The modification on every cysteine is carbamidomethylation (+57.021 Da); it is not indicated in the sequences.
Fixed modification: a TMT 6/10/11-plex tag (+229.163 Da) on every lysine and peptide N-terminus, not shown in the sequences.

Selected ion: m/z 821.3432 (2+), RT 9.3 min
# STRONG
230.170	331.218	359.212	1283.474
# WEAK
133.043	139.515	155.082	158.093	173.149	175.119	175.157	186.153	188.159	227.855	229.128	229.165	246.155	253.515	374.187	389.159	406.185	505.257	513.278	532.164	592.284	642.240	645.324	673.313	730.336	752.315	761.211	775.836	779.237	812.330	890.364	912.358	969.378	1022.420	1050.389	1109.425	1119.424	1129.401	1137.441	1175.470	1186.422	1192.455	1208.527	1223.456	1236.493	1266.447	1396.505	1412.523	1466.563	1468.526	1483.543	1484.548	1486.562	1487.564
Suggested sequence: EPGCGCCSVCAR (0.99)
Elemental formula: C59[13C]4H105N20[15N]O22S4
Monoisotopic mass: 1640.6730 Da
Error: -0.7 ppm
Share of listed intensity explained: 73%
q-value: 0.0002
Protein match: Insulin-like growth factor-binding protein 2 (IGFBP2, P18065)
Species: Homo sapiens
Fragment assignments: imm. C(cam) at 133.043; int. PG at 155.082; y1-NH3 at 158.093; y1 at 175.119; y2-NH3 at 229.128; intact tag at 230.170; y2 at 246.155; a1 at 331.218; b1 at 359.212; y3-NH3 at 389.159; y3 at 406.185; y4 at 505.257; b3 at 513.278; int. PGCGC at 532.164; y5 at 592.284; y11^2 at 642.240; a4 at 645.324; b4 at 673.313; b5 at 730.336; y6 at 752.315; p-H2O^2 at 812.330; b6 at 890.364; y7 at 912.358; y8 at 969.378; b7 at 1050.389; b8-H2O at 1119.424; y9 at 1129.401; b8 at 1137.441; y10 at 1186.422; b9 at 1236.493; y11-NH3 at 1266.447; y11 at 1283.474; b10 at 1396.505

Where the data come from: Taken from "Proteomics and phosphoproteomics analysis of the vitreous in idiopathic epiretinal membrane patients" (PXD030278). Taxon: Homo sapiens. Conditions of this sample: material: vitreous humor. Proteolysis was carried out with trypsin. The spectra come from Orbitrap Exploris 480, and fragmentation was by HCD.